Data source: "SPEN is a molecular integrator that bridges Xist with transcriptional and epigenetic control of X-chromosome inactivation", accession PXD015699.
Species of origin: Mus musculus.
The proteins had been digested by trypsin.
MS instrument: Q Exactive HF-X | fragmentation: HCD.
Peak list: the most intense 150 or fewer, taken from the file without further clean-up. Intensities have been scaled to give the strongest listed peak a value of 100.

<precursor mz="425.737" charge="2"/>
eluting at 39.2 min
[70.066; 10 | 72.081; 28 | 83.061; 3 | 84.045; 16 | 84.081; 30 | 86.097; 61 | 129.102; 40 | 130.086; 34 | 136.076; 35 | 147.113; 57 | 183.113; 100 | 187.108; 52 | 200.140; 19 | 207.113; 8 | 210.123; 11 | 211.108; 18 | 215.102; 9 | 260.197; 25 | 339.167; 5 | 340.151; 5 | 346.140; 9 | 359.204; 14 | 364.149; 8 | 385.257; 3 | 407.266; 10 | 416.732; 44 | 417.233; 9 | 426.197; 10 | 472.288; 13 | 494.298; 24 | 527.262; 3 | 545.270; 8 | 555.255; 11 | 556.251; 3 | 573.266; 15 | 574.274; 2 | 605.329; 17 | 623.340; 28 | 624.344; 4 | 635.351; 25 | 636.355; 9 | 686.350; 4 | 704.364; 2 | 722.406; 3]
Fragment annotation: y1 +K (147.113), y2 +L (260.197), y3 +F (407.266), y4 +S (494.298), y5 +E (623.340), y6 +V (722.406), b6 (704.364), y1-H2O (129.102), y1-NH3 (130.086), y5-H2O (605.329), b2-H2O (210.123), b2-NH3 (211.108), b3-H2O (339.167), b3-NH3 (340.151), b5-H2O (573.266), b6-H2O (686.350), a2 (200.140), prec-H2O++ (416.732), internal-ESF-H2O (346.140), internal-ESF (364.149), imm. V (72.081), imm. E-H2O (84.045), imm. K-NH3 (84.081), imm. L/I (86.097), prec-H2O++ 13C (417.233), b5-H2O 13C (574.274), y5 13C (624.344)
Top hit: QVESFLK
Confidence: 0.99
Intensity explained: 63%
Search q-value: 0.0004
Species: Mus musculus